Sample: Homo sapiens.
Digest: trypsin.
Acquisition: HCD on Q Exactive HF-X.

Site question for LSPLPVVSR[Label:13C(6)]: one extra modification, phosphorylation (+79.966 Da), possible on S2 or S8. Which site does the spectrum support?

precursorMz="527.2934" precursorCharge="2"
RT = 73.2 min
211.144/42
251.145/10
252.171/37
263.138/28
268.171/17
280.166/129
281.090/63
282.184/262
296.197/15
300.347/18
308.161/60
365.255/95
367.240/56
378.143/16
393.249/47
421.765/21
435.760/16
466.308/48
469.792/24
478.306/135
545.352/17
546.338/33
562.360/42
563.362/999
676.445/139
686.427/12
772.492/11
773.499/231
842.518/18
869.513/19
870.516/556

The site is S2, and the peptide is written LS[Phospho]PLPVVSR[Label:13C(6)]. y5++ at 282.184, y5 at 563.362 and y7 at 773.499 can be matched with the modification on S2, but not with it on S8.

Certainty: confident, 99%
Fragment assignments:
m/z 563.362: y5
m/z 282.184: y5++
m/z 773.499: y7
m/z 676.445: y6
m/z 478.306: prec-H3PO4++
m/z 280.166: b3-H3PO4
m/z 281.090: b2
m/z 367.240: y3
m/z 466.308: y4
m/z 393.249: b4-H3PO4
m/z 211.144: int. PL
m/z 546.338: y5-NH3
m/z 421.765: y8-H3PO4++
m/z 842.518: y8-H3PO4
m/z 268.171: y2
m/z 545.352: y5-H2O
m/z 378.143: b3
m/z 296.197: int. PVV
m/z 251.145: y2-NH3